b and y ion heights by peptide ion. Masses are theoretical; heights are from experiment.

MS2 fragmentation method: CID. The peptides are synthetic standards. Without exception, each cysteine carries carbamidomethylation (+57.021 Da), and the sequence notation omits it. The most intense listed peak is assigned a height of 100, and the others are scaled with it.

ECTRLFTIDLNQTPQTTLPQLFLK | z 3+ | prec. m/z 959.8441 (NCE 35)
324.708: 3.0 "y5^2"
407.265: 6.0 "y3"
520.349: 3.0 "y4"
547.229: 1.0 "b4"
625.316: 2.0 "b10^2"
643.379: 37.0 "y11^2"
648.408: 1.0 "y5"
660.313: 4.0 "b5"
682.337: 4.0 "b11^2"
693.903: 14.0 "y12^2"
745.461: 74.0 "y6"
746.367: 44.0 "b12^2"
757.932: 4.0 "y13^2"
796.891: 46.0 "b13^2"
807.382: 12.0 "b6"
814.954: 3.0 "y14^2"
845.417: 2.0 "b14^2"
858.545: 16.0 "y7"
871.496: 6.0 "y15^2"
908.429: 5.0 "b7"
909.446: 6.0 "b15^2"
929.009: 18.0 "y16^2"
985.552: 2.0 "y17^2"
1010.494: 5.0 "b17^2"
1021.514: 38.0 "b8"
1036.075: 3.0 "y18^2"
1060.640: 19.0 "y9"
1067.036: 20.0 "b18^2"
1109.609: 2.0 "y19^2"
1136.541: 10.0 "b9"
1179.592: 3.0 "b20^2"
1188.699: 6.0 "y10"
1236.134: 10.0 "b21^2"
1249.625: 11.0 "b10"
1285.751: 100.0 "y11"
1294.726: 2.0 "y22^2"
1309.668: 9.0 "b22^2"
1363.667: 9.0 "b11"
1366.210: 4.0 "b23^2"
1386.799: 14.0 "y12"
1491.726: 6.0 "b12"
1514.858: 2.0 "y13"
1592.774: 25.0 "b13"
1628.901: 1.0 "y14"

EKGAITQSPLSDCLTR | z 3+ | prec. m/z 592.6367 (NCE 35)
175.119: 1.2 "y1"
258.145: 2.4 "b2"
275.144: 1.2 "y4^2"
276.167: 6.0 "y2"
332.658: 1.2 "y5^2"
364.701: 2.4 "b7^2"
376.174: 4.8 "y6^2"
386.203: 3.6 "b4"
389.251: 4.8 "y3"
408.217: 7.2 "b8^2"
456.743: 3.6 "b9^2"
481.242: 100.0 "y8^2"
499.287: 14.5 "b5"
513.285: 8.4 "b10^2"
524.758: 33.7 "y9^2"
549.281: 10.8 "y4"
556.801: 7.2 "b11^2"
600.335: 1.2 "b6"
614.314: 4.8 "b12^2"
639.311: 24.1 "y11^2"
664.308: 14.5 "y5"
694.330: 3.6 "b13^2"
695.853: 4.8 "y12^2"
728.394: 8.4 "b7"
731.372: 2.4 "y13^2"
750.872: 4.8 "b14^2"
751.340: 39.8 "y6"
759.883: 4.8 "y14^2"
801.396: 6.0 "b15^2"
815.426: 21.7 "b8"
823.930: 1.2 "y15^2"
864.424: 6.0 "y7"
912.479: 1.2 "b9"
961.477: 25.3 "y8"
1025.563: 2.4 "b10"
1048.509: 8.4 "y9"

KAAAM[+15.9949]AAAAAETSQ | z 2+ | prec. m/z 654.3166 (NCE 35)
200.139: 3.6 "b2"
234.108: 34.5 "y2"
271.176: 3.6 "b3"
316.165: 3.6 "b7^2"
335.156: 25.5 "y3"
342.214: 5.5 "b4"
387.202: 3.6 "b9^2"
464.199: 30.9 "y4"
487.242: 21.8 "b11^2"
489.249: 7.3 "b5"
535.236: 43.6 "y5"
537.766: 20.0 "b12^2"
560.286: 10.9 "b6"
581.282: 32.7 "b13^2"
606.273: 100.0 "y6"
631.323: 80.0 "b7"
677.310: 30.9 "y7"
702.360: 74.6 "b8"
748.347: 5.5 "y8"
773.397: 65.5 "b9"
819.384: 9.1 "y9"
844.435: 63.6 "b10"
966.420: 3.6 "y10"
973.477: 80.0 "b11"
1037.457: 9.1 "y11"
1074.525: 83.6 "b12"
1108.494: 7.3 "y12"
1161.557: 89.1 "b13"
1179.531: 7.3 "y13"

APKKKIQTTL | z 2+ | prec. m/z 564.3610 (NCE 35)
169.097: 3.0 "b2"
233.150: 6.0 "y2"
297.192: 9.0 "b3"
334.197: 7.0 "y3"
397.766: 5.0 "b7^2"
416.269: 2.0 "y7^2"
425.287: 9.0 "b4"
448.290: 11.0 "b8^2"
462.256: 11.0 "y4"
480.316: 68.0 "y8^2"
498.814: 100.0 "b9^2"
528.842: 56.0 "y9^2"
553.382: 6.0 "b5"
575.340: 3.0 "y5"
666.466: 21.0 "b6"
703.435: 24.0 "y6"
794.525: 16.0 "b7"
831.530: 24.0 "y7"
895.572: 5.0 "b8"
959.625: 13.0 "y8"
996.620: 2.0 "b9"
1056.678: 2.0 "y9"

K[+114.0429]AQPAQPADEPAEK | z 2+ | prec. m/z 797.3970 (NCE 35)
276.155: 2.0 "y2"
314.182: 13.0 "b2"
347.193: 1.0 "y3"
442.241: 43.0 "b3"
444.245: 20.0 "y4"
539.294: 2.0 "b4"
573.288: 18.0 "y5"
576.780: 1.0 "y11^2"
610.331: 10.0 "b5"
640.810: 5.0 "y12^2"
688.315: 5.0 "y6"
724.344: 3.0 "b13^2"
738.389: 48.0 "b6"
759.352: 2.0 "y7"
856.405: 82.0 "y8"
906.479: 4.0 "b8"
984.463: 6.0 "y9"
1021.506: 19.0 "b9"
1055.500: 3.0 "y10"
1150.549: 16.0 "b10"
1152.553: 100.0 "y11"
1280.612: 7.0 "y12"
1318.639: 2.0 "b12"
1351.649: 1.0 "y13"
1447.681: 3.0 "b13"

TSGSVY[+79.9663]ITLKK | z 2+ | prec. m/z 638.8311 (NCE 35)
189.087: 2.0 "b2"
246.108: 1.0 "b3"
275.208: 6.0 "y2"
333.140: 4.0 "b4"
388.292: 9.0 "y3"
423.230: 2.0 "y6^2"
432.209: 5.0 "b5"
472.764: 7.0 "y7^2"
489.340: 14.0 "y4"
516.280: 16.0 "y8^2"
544.791: 100.0 "y9^2"
565.778: 2.0 "b10^2"
588.307: 28.0 "y10^2"
602.424: 19.0 "y5"
675.239: 4.0 "b6"
788.323: 5.0 "b7"
845.453: 59.0 "y6"
889.370: 4.0 "b8"
944.522: 22.0 "y7"
1002.454: 5.0 "b9"
1031.554: 9.0 "y8"
1088.575: 21.0 "y9"
1130.549: 7.0 "b10"
1175.607: 1.0 "y10"

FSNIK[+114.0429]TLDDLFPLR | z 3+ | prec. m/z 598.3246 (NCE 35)
175.119: 1.0 "y1"
193.132: 2.0 "y3^2"
235.108: 3.0 "b2"
266.666: 4.0 "y4^2"
288.203: 2.0 "y2"
323.208: 1.0 "y5^2"
349.151: 7.0 "b3"
385.256: 72.0 "y3"
438.235: 2.0 "y7^2"
459.756: 5.0 "b7^2"
462.235: 31.0 "b4"
494.777: 4.0 "y8^2"
517.269: 14.0 "b8^2"
532.324: 100.0 "y4"
545.301: 9.0 "y9^2"
574.783: 17.0 "b9^2"
631.325: 32.0 "b10^2"
645.408: 15.0 "y5"
666.370: 35.0 "y10^2"
704.373: 25.0 "b5"
722.912: 4.0 "y11^2"
753.385: 1.0 "b12^2"
760.435: 18.0 "y6"
779.933: 25.0 "y12^2"
805.420: 6.0 "b6"
809.927: 1.0 "b13^2"
823.449: 8.0 "y13^2"
875.462: 30.0 "y7"
918.504: 4.0 "b7"
988.546: 2.0 "y8"
1033.531: 3.0 "b8"
1089.594: 2.0 "y9"
1148.558: 3.0 "b9"
1261.642: 3.0 "b10"

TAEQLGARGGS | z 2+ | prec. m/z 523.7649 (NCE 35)
173.092: 7.0 "b2"
220.093: 2.0 "y3"
302.135: 10.0 "b3"
309.172: 2.0 "y7^2"
373.201: 2.0 "y8^2"
376.194: 29.0 "y4"
414.222: 8.0 "b8^2"
430.193: 21.0 "b4"
437.723: 25.0 "y9^2"
442.733: 4.0 "b9^2"
447.231: 16.0 "y5"
471.244: 27.0 "b10^2"
473.241: 3.0 "y10^2"
504.252: 100.0 "y6"
543.277: 36.0 "b5"
600.299: 7.0 "b6"
617.337: 40.0 "y7"
671.336: 12.0 "b7"
745.395: 22.0 "y8"
827.437: 22.0 "b8"
874.438: 18.0 "y9"
884.458: 3.0 "b9"
941.480: 2.0 "b10"

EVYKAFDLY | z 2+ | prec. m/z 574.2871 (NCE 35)
182.081: 86.9 "y1"
229.118: 36.1 "b2"
260.642: 63.9 "b4^2"
295.165: 42.6 "y2"
296.160: 13.1 "b5^2"
369.695: 1.6 "b6^2"
378.700: 1.6 "y6^2"
392.182: 31.2 "b3"
410.192: 100.0 "y3"
427.208: 9.8 "b7^2"
460.232: 22.9 "y7^2"
483.750: 82.0 "b8^2"
509.766: 3.3 "y8^2"
520.277: 6.6 "b4"
557.261: 57.4 "y4"
591.314: 3.3 "b5"
628.298: 24.6 "y5"
738.382: 27.9 "b6"
756.393: 21.3 "y6"
853.409: 22.9 "b7"
919.456: 41.0 "y7"
966.493: 73.8 "b8"

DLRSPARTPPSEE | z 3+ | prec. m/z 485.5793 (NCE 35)
148.060: 8.0 "y1"
277.103: 3.0 "y2"
398.725: 4.0 "b7^2"
449.249: 5.0 "b8^2"
497.775: 2.0 "b9^2"
546.301: 2.0 "b10^2"
558.241: 2.0 "y5"
589.817: 37.0 "b11^2"
654.339: 100.0 "b12^2"
659.288: 1.0 "y6"

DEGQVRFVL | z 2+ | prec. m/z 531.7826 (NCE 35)
231.170: 2.0 "y2"
245.077: 7.0 "b2"
302.098: 2.0 "b3"
378.239: 3.0 "y3"
409.748: 2.0 "y7^2"
416.701: 8.0 "b7^2"
430.157: 7.0 "b4"
466.235: 100.0 "b8^2"
474.269: 3.0 "y8^2"
633.408: 12.0 "y5"
685.326: 9.0 "b6"
761.467: 2.0 "y6"
818.488: 13.0 "y7"
832.395: 13.0 "b7"
931.463: 19.0 "b8"

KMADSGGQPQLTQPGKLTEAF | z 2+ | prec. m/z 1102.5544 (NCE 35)
446.207: 13.0 "b4"
467.214: 1.0 "y4"
533.239: 3.0 "b5"
580.298: 2.0 "y5"
590.260: 3.0 "b6"
607.795: 2.0 "b12^2"
647.282: 6.0 "b7"
708.393: 4.0 "y6"
715.388: 1.0 "y13^2"
720.351: 1.0 "b14^2"
765.414: 4.0 "y7"
775.340: 49.0 "b8"
807.928: 2.0 "y15^2"
812.909: 3.0 "b16^2"
836.439: 1.0 "y16^2"
862.467: 91.0 "y8"
869.451: 17.0 "b17^2"
872.393: 3.0 "b9"
879.955: 1.0 "y17^2"
919.975: 10.0 "b18^2"
937.468: 4.0 "y18^2"
972.987: 8.0 "y19^2"
984.496: 35.0 "b19^2"
990.525: 3.0 "y9"
1000.452: 12.0 "b10"
1020.015: 30.0 "b20^2"
1038.507: 6.0 "y20^2"
1091.573: 8.0 "y10"
1113.536: 14.0 "b11"
1204.657: 10.0 "y11"
1214.583: 24.0 "b12"
1332.716: 1.0 "y12"
1342.642: 100.0 "b13"
1429.769: 73.0 "y13"
1439.695: 2.0 "b14"
1496.716: 4.0 "b15"
1557.827: 1.0 "y14"
1614.849: 4.0 "y15"
1624.811: 7.0 "b16"
1671.870: 5.0 "y16"
1737.895: 1.0 "b17"
1758.902: 30.0 "y17"
1873.929: 4.0 "y18"
1944.966: 2.0 "y19"